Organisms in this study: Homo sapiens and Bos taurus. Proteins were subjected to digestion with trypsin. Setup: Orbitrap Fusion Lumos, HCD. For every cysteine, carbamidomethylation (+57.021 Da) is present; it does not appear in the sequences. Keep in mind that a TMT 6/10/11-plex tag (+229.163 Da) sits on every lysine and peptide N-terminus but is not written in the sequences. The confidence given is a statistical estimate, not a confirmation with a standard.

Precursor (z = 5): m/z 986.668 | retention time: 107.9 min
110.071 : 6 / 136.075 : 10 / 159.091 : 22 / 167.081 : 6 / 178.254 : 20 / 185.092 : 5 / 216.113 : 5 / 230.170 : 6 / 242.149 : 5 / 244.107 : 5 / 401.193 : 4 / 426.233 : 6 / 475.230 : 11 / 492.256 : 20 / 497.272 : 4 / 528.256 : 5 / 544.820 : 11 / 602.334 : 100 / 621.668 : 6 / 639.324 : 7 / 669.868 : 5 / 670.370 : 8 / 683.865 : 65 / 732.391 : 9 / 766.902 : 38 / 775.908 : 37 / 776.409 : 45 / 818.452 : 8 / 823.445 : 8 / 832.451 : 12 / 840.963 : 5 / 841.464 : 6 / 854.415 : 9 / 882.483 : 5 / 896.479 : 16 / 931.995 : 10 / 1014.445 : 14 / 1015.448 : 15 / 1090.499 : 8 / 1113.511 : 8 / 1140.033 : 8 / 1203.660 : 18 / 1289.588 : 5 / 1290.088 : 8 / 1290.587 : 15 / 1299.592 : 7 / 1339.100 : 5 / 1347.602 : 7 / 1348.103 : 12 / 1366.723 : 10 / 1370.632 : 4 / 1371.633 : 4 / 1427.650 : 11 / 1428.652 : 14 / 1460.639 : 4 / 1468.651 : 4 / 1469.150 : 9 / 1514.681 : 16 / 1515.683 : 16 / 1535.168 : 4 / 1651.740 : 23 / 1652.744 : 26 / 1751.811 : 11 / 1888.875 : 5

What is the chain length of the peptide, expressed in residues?
40 residues long.

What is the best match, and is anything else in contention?
KGELSDDYPSLQAMGWDGNEVGSFHVHSGAWVCSQFPGYR
How sure: confident, 99%
Could also be: none found

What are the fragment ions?
110.071 is immonium H, 136.075 is immonium Y, 159.091 is immonium W, 167.081 is PS-H2O internal, 185.092 is PS internal, 216.113 is GW-CO internal, 230.170 is tag ion, 242.149 is LQ internal, 244.107 is GW internal, 426.233 is PSLQ internal, 475.230 is y4-NH3, 492.256 is y4, 497.272 is PSLQA internal, 544.820 is b6++, 602.334 is b7++, 639.324 is y5, 683.865 is b8++, 732.391 is b9++, 766.902 is b10-H2O++, 775.908 is b10++, 776.409 is b10++ iso1, 823.445 is b11-H2O++, 832.451 is b11++, 854.415 is y7, 896.479 is b12++, 931.995 is b13++, 1014.445 is y8, 1015.448 is y8 iso1, 1113.511 is y9, 1203.660 is b7, 1289.588 is y23++, 1290.088 is y23++ iso1, 1290.587 is y23++ iso2, 1299.592 is y10, 1366.723 is b8, 1370.632 is y11, 1371.633 is y11 iso1, 1427.650 is y12, 1428.652 is y12 iso1, 1468.651 is y26++, 1469.150 is y26++ iso1, 1514.681 is y13, 1515.683 is y13 iso1, 1651.740 is y14, 1652.744 is y14 iso1

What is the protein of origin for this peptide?
Beta-crystallin A4 (CRYBA4, P11842, Bos taurus), residues 133 to 172.

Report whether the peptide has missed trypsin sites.
It contains 1, located after K1.

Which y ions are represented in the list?
y4, y5, y7, y8, y9, y10, y11, y12, y13, y14, y23 and y26.

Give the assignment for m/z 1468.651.
The signal at m/z 1468.651 is annotated y26++: the last 26 residues (GWDGNEVGSFHVHSGAWVCSQFPGYR), charge 2+.